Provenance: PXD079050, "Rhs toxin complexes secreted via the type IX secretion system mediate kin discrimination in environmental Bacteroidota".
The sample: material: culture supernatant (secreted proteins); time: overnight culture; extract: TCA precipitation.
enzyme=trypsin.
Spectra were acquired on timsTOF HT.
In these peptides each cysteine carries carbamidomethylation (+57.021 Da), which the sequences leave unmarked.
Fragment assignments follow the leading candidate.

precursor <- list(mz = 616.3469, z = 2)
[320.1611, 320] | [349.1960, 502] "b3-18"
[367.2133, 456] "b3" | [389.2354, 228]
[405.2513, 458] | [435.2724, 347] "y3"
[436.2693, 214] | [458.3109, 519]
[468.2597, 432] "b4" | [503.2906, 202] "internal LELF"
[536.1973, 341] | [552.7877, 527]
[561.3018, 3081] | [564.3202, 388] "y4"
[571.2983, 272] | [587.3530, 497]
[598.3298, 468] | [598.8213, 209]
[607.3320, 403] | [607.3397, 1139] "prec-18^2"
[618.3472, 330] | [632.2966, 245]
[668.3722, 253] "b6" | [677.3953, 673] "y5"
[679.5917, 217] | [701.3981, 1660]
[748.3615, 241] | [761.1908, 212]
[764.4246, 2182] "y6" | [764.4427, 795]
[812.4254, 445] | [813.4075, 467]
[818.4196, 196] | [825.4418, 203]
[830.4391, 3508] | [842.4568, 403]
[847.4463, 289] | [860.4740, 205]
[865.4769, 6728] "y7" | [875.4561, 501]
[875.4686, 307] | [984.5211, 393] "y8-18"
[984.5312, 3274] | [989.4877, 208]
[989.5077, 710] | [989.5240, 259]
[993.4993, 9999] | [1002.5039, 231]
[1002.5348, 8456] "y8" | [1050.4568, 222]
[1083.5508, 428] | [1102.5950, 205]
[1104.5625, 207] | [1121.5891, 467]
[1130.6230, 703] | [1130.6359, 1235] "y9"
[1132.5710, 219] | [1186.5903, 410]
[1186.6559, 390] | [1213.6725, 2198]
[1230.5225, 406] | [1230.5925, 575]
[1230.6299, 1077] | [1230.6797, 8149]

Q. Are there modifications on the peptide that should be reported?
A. No reportable modification.

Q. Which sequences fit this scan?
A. TKHTSLELFR 0.99